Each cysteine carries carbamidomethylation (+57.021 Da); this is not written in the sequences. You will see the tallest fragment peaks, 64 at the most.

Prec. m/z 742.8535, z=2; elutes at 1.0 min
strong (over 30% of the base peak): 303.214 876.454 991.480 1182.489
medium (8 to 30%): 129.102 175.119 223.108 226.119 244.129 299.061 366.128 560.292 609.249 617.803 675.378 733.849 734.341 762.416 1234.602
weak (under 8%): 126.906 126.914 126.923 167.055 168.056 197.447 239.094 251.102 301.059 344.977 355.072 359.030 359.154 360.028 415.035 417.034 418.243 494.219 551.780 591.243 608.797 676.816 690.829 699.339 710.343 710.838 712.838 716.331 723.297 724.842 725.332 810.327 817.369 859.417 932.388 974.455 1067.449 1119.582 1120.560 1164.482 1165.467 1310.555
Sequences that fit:
  SYDKDNSGSIDKR, 99%
Elemental formula: C60H97N19O25; Calculated mass: 1483.6903 Da; Precursor error: +1.4 ppm; Backbone bonds with an ion: 10 of 12; Protein: Programmed cell death protein 6 (Pdcd6, A0A2B4RNN3); Location: 90-102; Taxon: Stylophora pistillata
Assigned peaks:
  175.119 y1
  223.108 a2
  244.129 int(DK)
  251.102 b2
  303.214 y2
  359.154 int(DKD)
  366.128 b3
  418.243 y3
  494.219 b4
  551.780 y10-NH3^2
  560.292 y10^2
  591.243 b5-H2O
  608.797 y11-H2O^2
  609.249 b5
  617.803 y11^2
  675.378 y6
  690.829 y12-NH3^2
  699.339 y12^2
  723.297 b6
  733.849 precursor-H2O^2
  734.341 precursor-NH3^2
  762.416 y7
  810.327 b7
  859.417 y8-NH3
  876.454 y8
  974.455 y9-NH3
  991.480 y9
  1067.449 b10
  1119.582 y10
  1164.482 b11-H2O
  1165.467 b11-NH3
  1182.489 b11
  1234.602 y11

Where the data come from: Source organism: Stylophora pistillata. Conditions of this sample: material: whole body tissue; treatment: seawater pCO2 ~940 ppm; time: 62 days; medium: seawater at 28 C; method: Q Exactive HF, label-free. Enzyme used for proteolysis: trypsin. Precursor fragmentation: HCD.